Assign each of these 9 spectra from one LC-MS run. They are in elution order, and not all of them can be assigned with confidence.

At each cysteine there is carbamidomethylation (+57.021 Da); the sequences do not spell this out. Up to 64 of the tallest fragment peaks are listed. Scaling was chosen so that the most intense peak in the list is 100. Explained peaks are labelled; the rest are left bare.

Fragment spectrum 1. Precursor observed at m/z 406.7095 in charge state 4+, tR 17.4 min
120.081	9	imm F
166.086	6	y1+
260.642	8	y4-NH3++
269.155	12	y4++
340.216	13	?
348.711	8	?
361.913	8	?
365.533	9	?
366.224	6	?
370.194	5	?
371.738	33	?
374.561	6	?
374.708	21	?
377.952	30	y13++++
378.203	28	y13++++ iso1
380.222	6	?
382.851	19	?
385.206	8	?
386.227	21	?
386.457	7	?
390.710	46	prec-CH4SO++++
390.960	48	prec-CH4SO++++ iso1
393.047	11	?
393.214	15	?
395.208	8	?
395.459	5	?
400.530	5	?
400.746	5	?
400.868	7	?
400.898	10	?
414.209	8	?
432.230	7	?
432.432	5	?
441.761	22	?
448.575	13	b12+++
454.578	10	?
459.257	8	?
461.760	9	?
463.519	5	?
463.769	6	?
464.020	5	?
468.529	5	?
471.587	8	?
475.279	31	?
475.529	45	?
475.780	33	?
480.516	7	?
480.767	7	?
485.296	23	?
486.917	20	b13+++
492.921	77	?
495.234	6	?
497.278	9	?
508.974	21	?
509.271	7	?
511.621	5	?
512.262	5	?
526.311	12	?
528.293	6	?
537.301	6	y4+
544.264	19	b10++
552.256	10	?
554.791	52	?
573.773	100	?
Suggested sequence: DARGSKLM(+15.99)PDKKDF
Match confidence: 60%

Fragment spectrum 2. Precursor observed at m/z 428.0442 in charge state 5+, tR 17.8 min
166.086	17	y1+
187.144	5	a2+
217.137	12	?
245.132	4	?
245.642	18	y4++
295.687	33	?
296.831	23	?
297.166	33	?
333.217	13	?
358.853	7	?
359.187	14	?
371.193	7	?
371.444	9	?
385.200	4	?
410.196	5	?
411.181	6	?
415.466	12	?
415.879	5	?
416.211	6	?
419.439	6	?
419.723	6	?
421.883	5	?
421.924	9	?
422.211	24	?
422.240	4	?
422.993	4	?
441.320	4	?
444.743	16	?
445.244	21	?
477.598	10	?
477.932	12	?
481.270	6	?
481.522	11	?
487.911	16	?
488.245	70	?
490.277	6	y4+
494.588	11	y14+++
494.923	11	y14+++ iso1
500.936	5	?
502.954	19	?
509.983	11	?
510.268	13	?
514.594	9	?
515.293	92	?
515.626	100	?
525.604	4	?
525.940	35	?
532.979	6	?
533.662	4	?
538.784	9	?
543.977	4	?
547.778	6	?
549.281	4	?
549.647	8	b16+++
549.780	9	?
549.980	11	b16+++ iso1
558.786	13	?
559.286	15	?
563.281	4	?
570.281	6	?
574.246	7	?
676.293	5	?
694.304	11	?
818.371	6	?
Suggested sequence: TLKKIAPDGTPTKSAHPARF
Match confidence: 60%

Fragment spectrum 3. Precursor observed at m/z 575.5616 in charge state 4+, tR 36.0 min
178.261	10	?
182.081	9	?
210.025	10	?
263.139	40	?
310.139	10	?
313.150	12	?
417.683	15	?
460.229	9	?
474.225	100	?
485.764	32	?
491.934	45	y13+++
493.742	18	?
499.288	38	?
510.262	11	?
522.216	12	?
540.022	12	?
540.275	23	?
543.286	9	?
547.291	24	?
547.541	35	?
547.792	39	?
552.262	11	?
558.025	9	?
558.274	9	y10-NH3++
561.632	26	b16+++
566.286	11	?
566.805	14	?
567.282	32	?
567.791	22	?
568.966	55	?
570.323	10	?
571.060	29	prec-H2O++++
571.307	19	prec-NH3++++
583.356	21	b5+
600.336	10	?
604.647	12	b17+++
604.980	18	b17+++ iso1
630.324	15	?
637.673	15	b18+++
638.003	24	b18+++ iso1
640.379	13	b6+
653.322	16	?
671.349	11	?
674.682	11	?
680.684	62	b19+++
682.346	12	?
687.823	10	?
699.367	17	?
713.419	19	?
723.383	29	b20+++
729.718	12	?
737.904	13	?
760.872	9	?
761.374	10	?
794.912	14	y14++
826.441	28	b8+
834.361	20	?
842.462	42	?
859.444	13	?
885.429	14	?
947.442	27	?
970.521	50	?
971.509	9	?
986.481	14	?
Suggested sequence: RIIAEGADGKRLASEDEVEKL
Match confidence: 90%
Modified residues: none
Order taken from the database: R1-E5, G9-D16

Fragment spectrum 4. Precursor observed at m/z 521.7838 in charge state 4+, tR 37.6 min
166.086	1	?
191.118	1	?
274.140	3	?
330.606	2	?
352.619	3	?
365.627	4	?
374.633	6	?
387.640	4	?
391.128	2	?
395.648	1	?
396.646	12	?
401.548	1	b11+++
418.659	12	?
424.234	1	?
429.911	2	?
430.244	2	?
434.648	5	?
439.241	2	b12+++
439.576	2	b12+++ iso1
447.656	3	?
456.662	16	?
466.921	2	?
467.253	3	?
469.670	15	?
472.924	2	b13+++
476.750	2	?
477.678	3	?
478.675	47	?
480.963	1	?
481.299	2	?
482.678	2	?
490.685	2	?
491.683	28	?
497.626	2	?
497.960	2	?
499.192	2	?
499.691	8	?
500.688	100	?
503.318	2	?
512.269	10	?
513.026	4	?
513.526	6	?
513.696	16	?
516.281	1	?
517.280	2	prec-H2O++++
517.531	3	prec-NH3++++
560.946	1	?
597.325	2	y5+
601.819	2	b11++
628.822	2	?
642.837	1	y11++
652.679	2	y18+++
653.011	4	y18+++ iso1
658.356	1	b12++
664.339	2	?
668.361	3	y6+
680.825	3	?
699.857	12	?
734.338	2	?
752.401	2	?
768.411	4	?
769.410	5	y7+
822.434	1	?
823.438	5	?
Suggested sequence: KASAVTELHHQLTASKLSY
Match confidence: 90%
Modified residues: none
Order taken from the database: A2-L8, H9-Q11, S15-Y19

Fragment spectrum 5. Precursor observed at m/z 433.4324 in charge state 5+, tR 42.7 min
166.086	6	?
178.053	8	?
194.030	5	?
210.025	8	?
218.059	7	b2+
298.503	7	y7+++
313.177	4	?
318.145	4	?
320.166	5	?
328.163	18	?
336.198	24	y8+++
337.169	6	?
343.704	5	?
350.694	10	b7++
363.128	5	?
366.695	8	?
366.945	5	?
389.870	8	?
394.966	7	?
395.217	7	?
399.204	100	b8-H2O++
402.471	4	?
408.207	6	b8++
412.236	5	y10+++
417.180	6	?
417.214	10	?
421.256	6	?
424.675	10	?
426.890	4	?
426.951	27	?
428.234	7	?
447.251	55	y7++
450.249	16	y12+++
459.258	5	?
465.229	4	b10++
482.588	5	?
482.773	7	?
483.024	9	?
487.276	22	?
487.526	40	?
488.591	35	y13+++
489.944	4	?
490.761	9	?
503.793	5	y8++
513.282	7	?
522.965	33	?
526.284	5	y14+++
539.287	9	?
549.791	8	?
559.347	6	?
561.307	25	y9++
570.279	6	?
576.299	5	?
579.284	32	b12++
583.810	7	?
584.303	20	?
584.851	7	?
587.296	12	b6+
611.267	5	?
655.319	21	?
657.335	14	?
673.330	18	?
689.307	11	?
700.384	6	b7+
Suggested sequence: GCLKGALDGGLDIPHNEKRL
Match confidence: 90%
Modified residues: only the fixed ones
Order taken from the database: G1-C2, L3-A6, P14-L20

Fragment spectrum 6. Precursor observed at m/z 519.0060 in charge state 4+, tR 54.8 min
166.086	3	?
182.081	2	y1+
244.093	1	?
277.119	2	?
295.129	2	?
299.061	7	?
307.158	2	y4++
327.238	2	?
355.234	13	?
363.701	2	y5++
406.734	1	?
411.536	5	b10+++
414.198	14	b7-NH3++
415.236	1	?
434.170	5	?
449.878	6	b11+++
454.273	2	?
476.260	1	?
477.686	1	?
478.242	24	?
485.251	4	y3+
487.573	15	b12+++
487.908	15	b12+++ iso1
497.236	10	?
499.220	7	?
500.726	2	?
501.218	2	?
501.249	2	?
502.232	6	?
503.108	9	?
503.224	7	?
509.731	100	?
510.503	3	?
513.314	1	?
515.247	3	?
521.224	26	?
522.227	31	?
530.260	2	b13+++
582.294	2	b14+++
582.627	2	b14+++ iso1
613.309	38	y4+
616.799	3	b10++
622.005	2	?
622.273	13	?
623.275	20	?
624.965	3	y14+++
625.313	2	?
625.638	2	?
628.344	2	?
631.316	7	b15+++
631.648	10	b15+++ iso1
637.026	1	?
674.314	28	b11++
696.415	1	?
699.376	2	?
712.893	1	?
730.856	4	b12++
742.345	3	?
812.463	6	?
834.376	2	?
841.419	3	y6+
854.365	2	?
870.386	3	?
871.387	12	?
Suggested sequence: VTKDDERM(+15.99)LQDIQRFY
Match confidence: 90%
Modified residues: oxidation on M8
Order taken from the database: V1-T2, K3-Q10

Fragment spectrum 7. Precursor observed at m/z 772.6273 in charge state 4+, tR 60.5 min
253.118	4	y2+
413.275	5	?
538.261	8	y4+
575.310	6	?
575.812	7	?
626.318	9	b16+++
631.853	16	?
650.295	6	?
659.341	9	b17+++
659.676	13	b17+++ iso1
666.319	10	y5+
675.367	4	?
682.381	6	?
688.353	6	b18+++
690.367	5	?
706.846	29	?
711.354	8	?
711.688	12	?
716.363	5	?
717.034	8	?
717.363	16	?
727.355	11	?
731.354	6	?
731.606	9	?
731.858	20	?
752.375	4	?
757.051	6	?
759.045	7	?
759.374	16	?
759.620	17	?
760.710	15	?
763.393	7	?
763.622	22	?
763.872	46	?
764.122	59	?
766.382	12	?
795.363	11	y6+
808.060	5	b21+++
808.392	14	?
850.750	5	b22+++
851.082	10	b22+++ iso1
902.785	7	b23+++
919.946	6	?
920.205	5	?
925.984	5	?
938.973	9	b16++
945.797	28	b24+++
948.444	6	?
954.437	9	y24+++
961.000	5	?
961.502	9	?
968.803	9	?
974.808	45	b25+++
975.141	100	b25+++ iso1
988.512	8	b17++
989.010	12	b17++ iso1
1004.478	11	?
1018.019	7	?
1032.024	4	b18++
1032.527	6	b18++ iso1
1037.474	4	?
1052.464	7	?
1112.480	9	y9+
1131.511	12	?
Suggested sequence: IIAM(+15.99)KEALETDELM(+15.99)QKVSTEEQRESF
Match confidence: 90%
Modified residues: oxidation on M4 and oxidation on M14
Order taken from the database: A3-K16, T19-E20

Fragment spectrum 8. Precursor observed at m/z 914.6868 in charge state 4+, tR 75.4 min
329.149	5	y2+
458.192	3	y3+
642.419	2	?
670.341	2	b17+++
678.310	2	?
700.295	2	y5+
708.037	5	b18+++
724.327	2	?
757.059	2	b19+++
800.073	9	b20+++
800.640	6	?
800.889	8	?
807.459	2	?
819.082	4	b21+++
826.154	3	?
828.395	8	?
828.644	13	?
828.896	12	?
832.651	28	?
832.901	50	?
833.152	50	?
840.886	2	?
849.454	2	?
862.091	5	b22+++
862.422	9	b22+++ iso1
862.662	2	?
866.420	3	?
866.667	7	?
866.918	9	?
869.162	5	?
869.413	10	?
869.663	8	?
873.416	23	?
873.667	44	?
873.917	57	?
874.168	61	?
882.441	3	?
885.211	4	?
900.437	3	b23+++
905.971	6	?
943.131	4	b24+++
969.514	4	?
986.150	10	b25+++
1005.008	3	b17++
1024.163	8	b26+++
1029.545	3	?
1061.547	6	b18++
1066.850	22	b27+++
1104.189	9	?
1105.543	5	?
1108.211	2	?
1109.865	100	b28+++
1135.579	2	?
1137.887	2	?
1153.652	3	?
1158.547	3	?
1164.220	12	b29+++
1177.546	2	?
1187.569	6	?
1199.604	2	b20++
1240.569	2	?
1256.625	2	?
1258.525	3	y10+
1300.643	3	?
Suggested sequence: KQYGELPEHIRINDTDVIFEGEDKENQEYF
Match confidence: 90%
Modified residues: none
Order taken from the database: K1-V17

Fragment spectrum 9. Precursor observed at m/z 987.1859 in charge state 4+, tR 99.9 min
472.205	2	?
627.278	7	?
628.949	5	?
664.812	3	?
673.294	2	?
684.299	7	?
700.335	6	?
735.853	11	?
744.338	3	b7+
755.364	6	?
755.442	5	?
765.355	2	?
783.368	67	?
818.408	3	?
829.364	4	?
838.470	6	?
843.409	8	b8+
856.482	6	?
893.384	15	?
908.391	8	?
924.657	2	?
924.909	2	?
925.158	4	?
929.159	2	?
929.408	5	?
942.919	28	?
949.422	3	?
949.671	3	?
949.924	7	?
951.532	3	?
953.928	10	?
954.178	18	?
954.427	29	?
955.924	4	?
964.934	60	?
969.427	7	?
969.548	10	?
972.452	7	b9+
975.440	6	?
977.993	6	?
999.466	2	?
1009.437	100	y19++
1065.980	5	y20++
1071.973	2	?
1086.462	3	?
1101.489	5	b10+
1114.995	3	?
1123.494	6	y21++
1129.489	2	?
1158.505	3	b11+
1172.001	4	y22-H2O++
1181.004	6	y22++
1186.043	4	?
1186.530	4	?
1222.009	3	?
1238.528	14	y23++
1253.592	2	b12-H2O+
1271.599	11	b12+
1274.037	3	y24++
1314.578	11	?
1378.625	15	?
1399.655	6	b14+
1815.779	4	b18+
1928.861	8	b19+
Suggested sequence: GLSIDEEVEEGLGAADDDLPPLEEDAAAGEGSRM(+15.99)EEVD
Match confidence: 90%
Modified residues: oxidation on M34
Order taken from the database: G1-E7, G13-A14, P20-D38

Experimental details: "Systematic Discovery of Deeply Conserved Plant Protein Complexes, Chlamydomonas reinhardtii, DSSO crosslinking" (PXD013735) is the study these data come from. The sample material stems from Chlamydomonas reinhardtii. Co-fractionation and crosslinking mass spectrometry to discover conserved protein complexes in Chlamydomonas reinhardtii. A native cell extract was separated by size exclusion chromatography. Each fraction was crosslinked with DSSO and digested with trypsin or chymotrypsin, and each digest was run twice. Native lysate fractionated on BioSep SEC-s-4000; fractions crosslinked with 0.5 mM DSSO for 1 h, ultrafiltered, reduced/alkylated, digested with trypsin or chymotrypsin, C18 desalted; Orbitrap Fusion Lumos, 135 min data-dependent MS2 (CID) and MS3 (HCD) crosslink method. Sample details: run type: fraction series; strain: UTEX 90; material: whole-cell native extract; treatment: DSSO crosslinking (0.5 mM, 1 hour); extract: size exclusion chromatography fraction of native extract; fraction: SEC fraction 14. Enzyme used for proteolysis: chymotrypsin. Instrument = Orbitrap Fusion Lumos; fragmentation = CID.